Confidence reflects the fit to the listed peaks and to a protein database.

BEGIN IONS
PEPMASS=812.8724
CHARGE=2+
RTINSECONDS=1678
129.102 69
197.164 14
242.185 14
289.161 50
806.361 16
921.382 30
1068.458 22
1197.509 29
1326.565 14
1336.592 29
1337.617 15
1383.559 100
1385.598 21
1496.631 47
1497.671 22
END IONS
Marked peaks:
* 289.161 = y2
* 806.361 = y7
* 921.382 = y8
* 1068.458 = y9
* 1197.509 = y10
* 1326.565 = y11
* 1383.559 = y12
* 1496.631 = y13
* 242.185 = b2
* 1336.592 = b12
Leading candidate: KLGEEFDETTADNR
Confidence in the match: 99%
Also possible: none in contention
Formula: C67H105N19O28
Mass error: -4.5 ppm
Species: Homo sapiens
Precursor neutral mass: 1623.730 Da
Residues the ladder does not order: E8-D12, N13-R14

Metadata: Taxon: Homo sapiens. Fragmentation was carried out by HCD.